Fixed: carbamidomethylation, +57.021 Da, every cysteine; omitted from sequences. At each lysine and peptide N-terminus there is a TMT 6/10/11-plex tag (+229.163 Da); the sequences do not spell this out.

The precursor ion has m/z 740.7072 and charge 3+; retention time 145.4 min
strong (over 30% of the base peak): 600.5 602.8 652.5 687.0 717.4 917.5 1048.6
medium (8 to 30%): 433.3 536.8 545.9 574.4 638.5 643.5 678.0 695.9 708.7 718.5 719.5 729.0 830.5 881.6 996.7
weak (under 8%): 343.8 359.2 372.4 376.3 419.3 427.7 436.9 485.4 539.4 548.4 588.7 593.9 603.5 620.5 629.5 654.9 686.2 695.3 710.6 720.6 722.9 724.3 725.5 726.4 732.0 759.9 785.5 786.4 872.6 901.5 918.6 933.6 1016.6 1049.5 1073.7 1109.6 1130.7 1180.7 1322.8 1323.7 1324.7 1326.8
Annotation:
343.8	b4++
359.2	y6++
419.3	y3
436.9	b6++
539.4	b3
545.9	b7++
574.4	b8++
602.8	b9++
620.5	y5
643.5	b10-H2O++
652.5	b10++
687.0	b11-H2O++
695.9	b11++
717.4	y6
785.5	b5
830.5	y7
872.6	b6
901.5	b15++
917.5	y8
918.6	y8 13C
1016.6	y9
1073.7	y10
1130.7	y11
Proposed peptide: HTAM[+15.9949]VSW[+31.9898]GGVSIPNSPFR [0.90]
PTMs: oxidation on M4 and dioxidation on W7; Error: +0.1 ppm; Protein match: Filamin-A (FLNA, P21333); Location: 743-760; Precursor neutral mass: 2219.100 Da; Order taken from the database: H1-A3, N14-S15, P16-R18

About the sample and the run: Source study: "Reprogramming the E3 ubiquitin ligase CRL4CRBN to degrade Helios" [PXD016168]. Derived from Homo sapiens. Conditions of this sample: run type: fraction series; strain: Jurkat; material: cells; health: T-cell acute lymphoblastic leukemia cell line; time: 4 hours; tmt channels: vehicle (DMSO) x3, ALV1 1 µM, ALV2 1 µM; fraction: 23. Protein cleavage by trypsin. Setup: Orbitrap Fusion Lumos, CID. Fragments were measured at unit resolution, so match them within 0.5 m/z.